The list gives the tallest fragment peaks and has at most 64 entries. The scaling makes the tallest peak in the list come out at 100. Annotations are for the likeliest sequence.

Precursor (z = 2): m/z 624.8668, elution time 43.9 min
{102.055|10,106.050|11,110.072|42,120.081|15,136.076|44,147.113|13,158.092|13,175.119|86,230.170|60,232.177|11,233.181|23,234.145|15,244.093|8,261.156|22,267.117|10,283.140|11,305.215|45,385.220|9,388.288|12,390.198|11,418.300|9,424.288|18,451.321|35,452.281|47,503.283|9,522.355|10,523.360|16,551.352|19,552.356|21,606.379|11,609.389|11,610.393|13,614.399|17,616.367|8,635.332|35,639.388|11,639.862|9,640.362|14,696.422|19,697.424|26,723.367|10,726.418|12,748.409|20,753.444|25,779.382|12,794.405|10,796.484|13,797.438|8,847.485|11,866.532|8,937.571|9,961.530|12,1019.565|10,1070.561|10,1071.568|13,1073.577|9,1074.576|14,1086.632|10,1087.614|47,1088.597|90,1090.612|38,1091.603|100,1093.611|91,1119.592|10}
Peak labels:
102.055  Imm-E
158.092  y1-NH3
175.119  y1
305.215  whole tag
385.220  y3-NH3
614.399  y5
635.332  b3
726.418  y6-NH3
847.485  b5
961.530  b6
Peptide call: (tmtpro)-SNEIVNIR
Confidence: very strong, 99%
Elemental formula: C47[13C]7H94N14[15N]2O17
Calculated monoisotopic mass: 1247.7158 Da
Intensity explained: 18%
Cleavages seen: 4 of 7
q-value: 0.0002
From protein: Kinesin-like protein KIF15 (KIF15, Q9NS87)
Location: 250-257
Species: Homo sapiens
Neutral mass: 1247.719 Da
Order taken from the database: S1-E3, I4-V5

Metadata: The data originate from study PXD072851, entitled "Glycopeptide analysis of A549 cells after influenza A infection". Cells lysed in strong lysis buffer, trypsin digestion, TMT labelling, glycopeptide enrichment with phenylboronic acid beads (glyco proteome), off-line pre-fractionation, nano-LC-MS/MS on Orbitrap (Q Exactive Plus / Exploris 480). Experimental condition: organism: Homo sapiens; influenza A virus; strain: A549; material: cells; fraction: F14. The protein sample was treated with trypsin for digestion. Fragmentation used: HCD.